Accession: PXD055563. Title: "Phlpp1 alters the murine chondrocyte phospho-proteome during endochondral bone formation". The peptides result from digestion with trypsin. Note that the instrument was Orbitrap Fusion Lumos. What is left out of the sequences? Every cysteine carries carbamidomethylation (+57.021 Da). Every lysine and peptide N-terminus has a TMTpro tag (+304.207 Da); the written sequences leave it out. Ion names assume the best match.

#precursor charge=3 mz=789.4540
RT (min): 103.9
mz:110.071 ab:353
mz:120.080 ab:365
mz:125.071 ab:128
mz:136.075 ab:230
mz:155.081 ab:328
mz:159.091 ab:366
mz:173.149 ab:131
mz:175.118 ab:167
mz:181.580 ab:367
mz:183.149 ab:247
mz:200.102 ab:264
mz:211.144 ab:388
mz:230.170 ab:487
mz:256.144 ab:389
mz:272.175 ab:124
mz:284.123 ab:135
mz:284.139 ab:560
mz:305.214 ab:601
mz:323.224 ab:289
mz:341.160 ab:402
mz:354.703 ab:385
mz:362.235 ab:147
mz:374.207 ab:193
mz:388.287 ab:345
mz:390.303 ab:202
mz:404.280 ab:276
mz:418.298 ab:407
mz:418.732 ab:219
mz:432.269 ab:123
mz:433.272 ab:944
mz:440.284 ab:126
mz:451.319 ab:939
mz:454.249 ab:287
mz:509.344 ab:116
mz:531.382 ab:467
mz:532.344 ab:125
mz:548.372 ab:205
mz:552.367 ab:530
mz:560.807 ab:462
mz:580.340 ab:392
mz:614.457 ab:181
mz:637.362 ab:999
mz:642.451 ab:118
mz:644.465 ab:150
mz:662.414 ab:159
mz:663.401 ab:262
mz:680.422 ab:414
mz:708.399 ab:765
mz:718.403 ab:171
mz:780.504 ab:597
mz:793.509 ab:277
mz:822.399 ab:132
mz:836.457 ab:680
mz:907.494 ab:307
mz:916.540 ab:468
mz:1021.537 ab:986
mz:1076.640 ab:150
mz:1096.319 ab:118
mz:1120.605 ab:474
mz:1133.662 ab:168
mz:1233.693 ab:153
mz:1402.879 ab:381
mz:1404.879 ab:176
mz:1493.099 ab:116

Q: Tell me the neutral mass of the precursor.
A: It comes to 2365.340 Da, via (m/z − 1.00728) × 3.

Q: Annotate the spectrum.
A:
mz,ion
451.319,y1 +K
552.367,y2 +T
680.422,y3 +Q
793.509,y4 +I
1076.640,y6 +PW
1133.662,y7 +G
433.272,b1 +Q
580.340,b2 +F
637.362,b3 +G
708.399,b4 +A
836.457,b5 +Q
907.494,b6 +A
1021.537,b7 +N
1120.605,b8 +V
1233.693,b9 +I
662.414,y3-H2O
663.401,y3-NH3
155.081,int. GP
200.102,int. AQ
256.144,int. PW-CO
284.139,int. PW
341.160,int. GPW
120.080,imm. F
159.091,imm. W
305.214,cleaved tag

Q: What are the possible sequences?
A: {"QFGAQANVIGPWIQTK": 0.99}

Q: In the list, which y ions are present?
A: y1, y2, y3, y4, y6 and y7.

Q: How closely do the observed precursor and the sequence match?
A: Referenced to the computed m/z of 789.4541, the error is -0.1 ppm.